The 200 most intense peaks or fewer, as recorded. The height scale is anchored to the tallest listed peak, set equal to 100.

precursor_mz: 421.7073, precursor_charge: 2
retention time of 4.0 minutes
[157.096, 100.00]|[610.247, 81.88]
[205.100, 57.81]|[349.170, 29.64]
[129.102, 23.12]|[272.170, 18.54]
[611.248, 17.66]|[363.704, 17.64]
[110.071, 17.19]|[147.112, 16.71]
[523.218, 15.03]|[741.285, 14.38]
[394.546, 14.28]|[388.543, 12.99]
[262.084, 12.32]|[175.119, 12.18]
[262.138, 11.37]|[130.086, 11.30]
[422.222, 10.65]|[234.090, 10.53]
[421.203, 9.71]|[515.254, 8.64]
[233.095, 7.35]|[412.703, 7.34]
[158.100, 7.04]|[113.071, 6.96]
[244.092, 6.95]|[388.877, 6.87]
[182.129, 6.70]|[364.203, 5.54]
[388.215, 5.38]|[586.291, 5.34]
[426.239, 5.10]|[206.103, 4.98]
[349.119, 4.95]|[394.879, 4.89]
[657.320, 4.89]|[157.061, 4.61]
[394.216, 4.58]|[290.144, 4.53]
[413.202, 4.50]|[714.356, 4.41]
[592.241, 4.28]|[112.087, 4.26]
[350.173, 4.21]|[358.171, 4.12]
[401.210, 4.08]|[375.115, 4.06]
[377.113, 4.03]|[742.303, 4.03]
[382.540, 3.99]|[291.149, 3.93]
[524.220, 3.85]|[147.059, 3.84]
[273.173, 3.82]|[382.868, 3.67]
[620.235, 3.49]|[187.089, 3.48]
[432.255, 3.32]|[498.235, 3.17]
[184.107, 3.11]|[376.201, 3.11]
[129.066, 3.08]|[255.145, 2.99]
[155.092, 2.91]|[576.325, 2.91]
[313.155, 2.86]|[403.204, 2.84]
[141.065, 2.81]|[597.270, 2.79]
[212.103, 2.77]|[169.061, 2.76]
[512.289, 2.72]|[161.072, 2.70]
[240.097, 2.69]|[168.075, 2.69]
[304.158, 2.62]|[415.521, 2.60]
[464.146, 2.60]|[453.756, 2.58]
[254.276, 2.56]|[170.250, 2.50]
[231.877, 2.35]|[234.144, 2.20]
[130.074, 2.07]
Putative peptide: QGAANEPR - secure
Modified residues: none | Precursor mass error: -5.0 ppm | Matched intensity: 16% | Bonds covered: 7 of 7 | From protein: Tyrosyl-DNA phosphodiesterase 1 (TDP1, Q9NUW8) | Protein positions: 38-45 | Protein's organism: Homo sapiens | Neutral mass: 841.400 Da | Residues the ladder does not order: none
Labelled peaks:
- 112.087: imm. R-NH3
- 168.075: b2-H2O
- 169.061: b2-NH3
- 175.119: y1
- 240.097: b3-NH3
- 255.145: y2-NH3
- 272.170: y2
- 273.173: y2 iso1
- 349.170: y7-NH3 2+
- 401.210: y3
- 412.703: prec-H2O 2+
- 413.202: prec-H2O 2+ iso1
- 498.235: y4-NH3
- 515.254: y4
- 586.291: y5
- 657.320: y6
- 714.356: y7

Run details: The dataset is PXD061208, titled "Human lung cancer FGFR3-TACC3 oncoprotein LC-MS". Sample organism: Homo sapiens. The sample: strain: A549; material: cell lysate immunoprecipitate; genotype: FGFR3 overexpression; extract: anti-FLAG immunoprecipitation. Enzyme: trypsin. Acquisition details: instrument Orbitrap Exploris 480, fragmentation HCD.